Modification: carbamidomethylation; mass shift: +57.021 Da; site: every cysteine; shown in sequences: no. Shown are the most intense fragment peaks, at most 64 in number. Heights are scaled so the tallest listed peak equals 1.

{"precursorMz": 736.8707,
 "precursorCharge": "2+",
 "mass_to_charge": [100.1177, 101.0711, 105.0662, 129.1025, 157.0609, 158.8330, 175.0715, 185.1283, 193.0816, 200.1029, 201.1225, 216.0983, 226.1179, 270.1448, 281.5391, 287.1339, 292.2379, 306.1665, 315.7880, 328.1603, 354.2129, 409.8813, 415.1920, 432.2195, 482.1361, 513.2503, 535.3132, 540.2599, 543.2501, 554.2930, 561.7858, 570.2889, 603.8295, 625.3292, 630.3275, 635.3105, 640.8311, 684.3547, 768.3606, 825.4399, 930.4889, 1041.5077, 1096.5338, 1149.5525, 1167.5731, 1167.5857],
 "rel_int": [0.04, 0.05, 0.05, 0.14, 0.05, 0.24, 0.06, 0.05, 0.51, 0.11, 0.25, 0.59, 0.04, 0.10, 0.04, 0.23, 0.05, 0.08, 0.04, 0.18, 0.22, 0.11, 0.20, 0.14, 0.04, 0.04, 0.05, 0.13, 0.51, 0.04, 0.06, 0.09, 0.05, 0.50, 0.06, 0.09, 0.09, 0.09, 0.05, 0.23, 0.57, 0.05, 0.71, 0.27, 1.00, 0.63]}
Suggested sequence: SQAQQPQKEAALSS (confidence 99%)
PTMs: none
Elemental formula: C60H101N19O24
Calculated mass: 1471.7267 Da
Precursor error: +0.1 ppm
Cleavages seen: 10 of 13
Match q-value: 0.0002
Organism: Homo sapiens
Neutral mass: 1471.727 Da
Annotation: 193.0816 y2; 306.1665 y3; 930.4889 y9; 216.0983 b2; 287.1339 b3; 415.1920 b4; 543.2501 b5; 768.3606 b7; 513.2503 b9++; 1096.5338 b10; 1167.5731 b11; 640.8311 b12++; 684.3547 b13++; 175.0715 y2-H2O; 1041.5077 y10-NH3; 540.2599 b10-NH3++; 1149.5525 b11-H2O; 185.1283 internal-AL; 200.1029 internal-QA; 201.1225 internal-LS; 226.1179 internal-QP; 328.1603 internal-QAQ; 354.2129 internal-PQK; 554.2930 internal-PQKEA; 625.3292 internal-PQKEAA; 101.0711 immonium Q

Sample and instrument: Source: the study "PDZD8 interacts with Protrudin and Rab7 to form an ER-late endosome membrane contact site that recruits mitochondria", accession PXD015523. Source organism: Homo sapiens. Conditions of this sample: strain: HCT116; material: cells; treatment: DSP crosslinking; extract: immunoprecipitation, on-bead tryptic digest. Enzymatic digestion was performed using trypsin. Mass spectrometer used: Q Exactive Plus. Multiply charged fragments may be listed at their singly charged m/z, since the data were charge-deconvoluted.